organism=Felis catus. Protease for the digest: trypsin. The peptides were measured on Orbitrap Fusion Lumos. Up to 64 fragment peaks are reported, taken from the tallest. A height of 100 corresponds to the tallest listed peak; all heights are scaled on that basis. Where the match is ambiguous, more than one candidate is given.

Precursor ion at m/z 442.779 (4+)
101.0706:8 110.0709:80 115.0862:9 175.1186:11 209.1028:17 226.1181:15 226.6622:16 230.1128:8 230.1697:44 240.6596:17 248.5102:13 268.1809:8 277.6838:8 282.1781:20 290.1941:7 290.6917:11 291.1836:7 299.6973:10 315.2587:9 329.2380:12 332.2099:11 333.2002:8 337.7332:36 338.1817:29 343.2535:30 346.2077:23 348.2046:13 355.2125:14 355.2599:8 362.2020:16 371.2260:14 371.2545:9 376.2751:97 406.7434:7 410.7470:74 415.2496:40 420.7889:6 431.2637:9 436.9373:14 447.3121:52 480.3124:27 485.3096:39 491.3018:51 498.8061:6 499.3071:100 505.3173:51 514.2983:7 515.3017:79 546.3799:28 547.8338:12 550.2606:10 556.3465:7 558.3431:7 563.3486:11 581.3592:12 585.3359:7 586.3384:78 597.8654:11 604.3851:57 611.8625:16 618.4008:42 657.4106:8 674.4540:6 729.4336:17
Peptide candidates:
1. (+229.16)-K(+229.16)SPPEPQVAK(+229.16) (0.99)
PTMs: a TMT 6/10/11-plex tag on the N-terminus, a TMT 6/10/11-plex tag on K1 and a TMT 6/10/11-plex tag on K10
Molecular formula: C72[13C]12H141N16[15N]3O21
Intensity explained: 27%
Bond coverage: 6 of 9
Order not fixed by the main ion series: K1-S2, P3-E5
Peak identities: imm Q 101.07, intact tag 230.17, b2++ 337.73, y1 376.28, y2 447.31, b5++ 499.31, y3 546.38, b6++ 547.83, b7++ 611.86, y4-NH3 657.41, b2 674.45